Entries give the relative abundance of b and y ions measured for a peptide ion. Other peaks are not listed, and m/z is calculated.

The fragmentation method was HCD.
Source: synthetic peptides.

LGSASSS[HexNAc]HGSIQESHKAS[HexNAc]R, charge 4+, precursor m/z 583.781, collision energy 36
m/z=171.11; h=100; ann=b2
m/z=175.12; h=33; ann=y1
m/z=258.14; h=71; ann=b3
m/z=536.27; h=86; ann=y3
m/z=664.36; h=63; ann=y4
m/z=701.85; h=61; ann=y11^2
m/z=770.38; h=72; ann=y12^2
m/z=801.42; h=26; ann=y5
m/z=888.45; h=58; ann=y6
m/z=898.92; h=51; ann=b16^2

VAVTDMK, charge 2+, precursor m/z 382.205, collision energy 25
m/z=147.11; h=7; ann=y1
m/z=171.11; h=43; ann=b2
m/z=270.18; h=4; ann=b3
m/z=278.15; h=34; ann=y2
m/z=297.15; h=2; ann=y5^2
m/z=393.18; h=9; ann=y3
m/z=486.26; h=1; ann=b5
m/z=494.23; h=32; ann=y4
m/z=593.30; h=100; ann=y5
m/z=664.33; h=89; ann=y6

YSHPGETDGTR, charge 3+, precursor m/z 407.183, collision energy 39
m/z=175.12; h=44; ann=y1
m/z=276.17; h=7; ann=y2
m/z=333.19; h=100; ann=y3
m/z=388.16; h=18; ann=b3
m/z=416.69; h=1; ann=y8^2
m/z=448.22; h=31; ann=y4
m/z=542.24; h=4; ann=b5
m/z=549.26; h=11; ann=y5
m/z=671.28; h=2; ann=b6
m/z=678.31; h=4; ann=y6
m/z=735.33; h=12; ann=y7
m/z=832.38; h=25; ann=y8

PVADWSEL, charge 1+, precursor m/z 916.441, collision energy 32
m/z=197.13; h=36; ann=b2
m/z=268.17; h=27; ann=b3
m/z=348.18; h=5; ann=y3
m/z=383.19; h=100; ann=b4
m/z=534.26; h=4; ann=y4
m/z=569.27; h=14; ann=b5
m/z=656.30; h=9; ann=b6
m/z=785.35; h=8; ann=b7

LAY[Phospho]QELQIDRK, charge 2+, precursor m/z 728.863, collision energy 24
m/z=147.11; h=8; ann=y1
m/z=185.13; h=5; ann=b2
m/z=303.21; h=76; ann=y2
m/z=418.24; h=44; ann=y3
m/z=428.16; h=28; ann=b3
m/z=531.32; h=43; ann=y4
m/z=556.22; h=22; ann=b4
m/z=636.80; h=100; ann=y9^2
m/z=655.81; h=26; ann=b10^2
m/z=659.38; h=52; ann=y5
m/z=672.32; h=58; ann=y10^2
m/z=772.47; h=40; ann=y6
m/z=798.34; h=34; ann=b6
m/z=901.51; h=25; ann=y7
m/z=926.40; h=25; ann=b7
m/z=1029.57; h=31; ann=y8
m/z=1039.49; h=18; ann=b8
m/z=1154.51; h=47; ann=b9
m/z=1272.60; h=17; ann=y9

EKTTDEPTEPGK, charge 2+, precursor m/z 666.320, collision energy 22
m/z=258.14; h=10; ann=b2
m/z=301.19; h=100; ann=y3
m/z=359.19; h=18; ann=b3
m/z=575.27; h=51; ann=b5
m/z=601.80; h=12; ann=y11^2
m/z=628.33; h=36; ann=y6
m/z=704.31; h=19; ann=b6
m/z=757.37; h=53; ann=y7
m/z=872.40; h=9; ann=y8
m/z=973.45; h=28; ann=y9
m/z=1031.45; h=67; ann=b9
m/z=1074.49; h=83; ann=y10

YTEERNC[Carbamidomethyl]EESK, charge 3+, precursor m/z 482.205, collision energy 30
m/z=147.11; h=7; ann=y1
m/z=234.14; h=19; ann=y2
m/z=265.12; h=5; ann=b2
m/z=363.19; h=2; ann=y3
m/z=461.71; h=2; ann=y7^2
m/z=526.23; h=15; ann=y8^2
m/z=590.75; h=62; ann=y9^2
m/z=641.27; h=100; ann=y10^2
m/z=652.26; h=2; ann=y5

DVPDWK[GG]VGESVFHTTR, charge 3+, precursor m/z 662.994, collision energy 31
m/z=175.12; h=12; ann=y1
m/z=215.10; h=28; ann=b2
m/z=257.64; h=16; ann=y4^2
m/z=276.17; h=9; ann=y2
m/z=331.17; h=22; ann=y5^2
m/z=377.21; h=25; ann=y3
m/z=380.71; h=6; ann=y6^2
m/z=424.22; h=16; ann=y7^2
m/z=488.75; h=3; ann=y8^2
m/z=514.27; h=47; ann=y4
m/z=517.26; h=22; ann=y9^2
m/z=566.79; h=22; ann=y10^2
m/z=661.34; h=59; ann=y5
m/z=687.86; h=22; ann=y11^2
m/z=760.41; h=16; ann=y6
m/z=780.90; h=34; ann=y12^2
m/z=838.41; h=28; ann=y13^2
m/z=847.44; h=28; ann=y7
m/z=886.94; h=100; ann=y14^2
m/z=976.48; h=9; ann=y8
m/z=1033.51; h=53; ann=y9
m/z=1132.57; h=31; ann=y10

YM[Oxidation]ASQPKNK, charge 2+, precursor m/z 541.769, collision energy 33
m/z=147.11; h=13; ann=y1
m/z=261.16; h=37; ann=y2
m/z=311.11; h=43; ann=b2
m/z=382.14; h=15; ann=b3
m/z=386.72; h=5; ann=y7^2
m/z=389.25; h=6; ann=y3
m/z=460.24; h=21; ann=y8^2
m/z=469.18; h=4; ann=b4
m/z=486.30; h=96; ann=y4
m/z=597.23; h=4; ann=b5
m/z=614.36; h=4; ann=y5
m/z=701.39; h=29; ann=y6
m/z=772.43; h=100; ann=y7
m/z=919.47; h=13; ann=y8
m/z=936.42; h=1; ann=b8

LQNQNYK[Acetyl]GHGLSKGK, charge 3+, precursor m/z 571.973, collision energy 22
m/z=242.15; h=23; ann=b2
m/z=356.19; h=2; ann=b3
m/z=392.23; h=2; ann=y8^2
m/z=477.28; h=2; ann=y9^2
m/z=558.81; h=3; ann=y10^2
m/z=563.28; h=2; ann=b9^2
m/z=589.37; h=1; ann=y6
m/z=615.83; h=7; ann=y11^2
m/z=679.86; h=7; ann=y12^2
m/z=736.88; h=100; ann=y13^2
m/z=755.89; h=2; ann=b13^2
m/z=800.91; h=5; ann=y14^2

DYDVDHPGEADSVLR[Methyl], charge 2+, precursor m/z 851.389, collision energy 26
m/z=189.13; h=4; ann=y1
m/z=279.10; h=2; ann=b2
m/z=394.12; h=10; ann=b3
m/z=479.25; h=2; ann=y9^2
m/z=488.32; h=17; ann=y4
m/z=493.19; h=1; ann=b4
m/z=547.78; h=32; ann=y10^2
m/z=605.30; h=13; ann=y11^2
m/z=608.22; h=5; ann=b5
m/z=654.83; h=27; ann=y12^2
m/z=674.38; h=6; ann=y6
m/z=712.34; h=11; ann=y13^2
m/z=745.28; h=46; ann=b6
m/z=793.88; h=32; ann=y14^2
m/z=860.45; h=9; ann=y8
m/z=957.50; h=100; ann=y9
m/z=1028.40; h=4; ann=b9
m/z=1094.56; h=7; ann=y10
m/z=1099.43; h=1; ann=b10
m/z=1209.59; h=10; ann=y11
m/z=1214.46; h=11; ann=b11
m/z=1513.64; h=5; ann=b14

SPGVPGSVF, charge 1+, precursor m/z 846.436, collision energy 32
m/z=166.09; h=2; ann=y1
m/z=185.09; h=8; ann=b2
m/z=242.11; h=91; ann=b3
m/z=265.15; h=4; ann=y2
m/z=341.18; h=74; ann=b4
m/z=506.26; h=100; ann=y5
m/z=582.29; h=3; ann=b7
m/z=605.33; h=2; ann=y6
m/z=681.36; h=3; ann=b8

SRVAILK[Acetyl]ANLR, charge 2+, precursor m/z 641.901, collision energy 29
m/z=175.12; h=67; ann=y1
m/z=244.14; h=41; ann=b2
m/z=343.21; h=8; ann=b3
m/z=405.76; h=9; ann=b7^2
m/z=473.28; h=27; ann=y4
m/z=527.33; h=27; ann=b5
m/z=554.85; h=11; ann=b10^2
m/z=598.39; h=13; ann=y10^2
m/z=640.41; h=13; ann=b6
m/z=643.39; h=43; ann=y5
m/z=756.47; h=65; ann=y6
m/z=810.52; h=29; ann=b7
m/z=869.56; h=38; ann=y7
m/z=881.56; h=10; ann=b8
m/z=940.59; h=71; ann=y8
m/z=995.60; h=32; ann=b9
m/z=1039.66; h=100; ann=y9
m/z=1108.68; h=39; ann=b10

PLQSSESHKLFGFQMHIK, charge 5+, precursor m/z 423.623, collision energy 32
m/z=147.11; h=100; ann=y1
m/z=199.13; h=8; ann=y3^2
m/z=211.14; h=67; ann=b2
m/z=260.20; h=65; ann=y2
m/z=264.65; h=3; ann=y4^2
m/z=328.68; h=3; ann=y5^2
m/z=339.20; h=74; ann=b3
m/z=397.26; h=56; ann=y3
m/z=402.22; h=18; ann=y6^2
m/z=426.23; h=26; ann=b4
m/z=430.73; h=18; ann=y7^2
m/z=462.59; h=11; ann=y11^3
m/z=491.60; h=19; ann=y12^3
m/z=504.26; h=11; ann=y8^2
m/z=513.27; h=4; ann=b5
m/z=528.30; h=52; ann=y4
m/z=624.85; h=12; ann=y10^2
m/z=656.35; h=44; ann=y5
m/z=693.38; h=3; ann=y11^2
m/z=736.90; h=4; ann=y12^2
m/z=803.42; h=13; ann=y6
m/z=860.44; h=38; ann=y7
m/z=1007.51; h=19; ann=y8
m/z=1120.60; h=13; ann=y9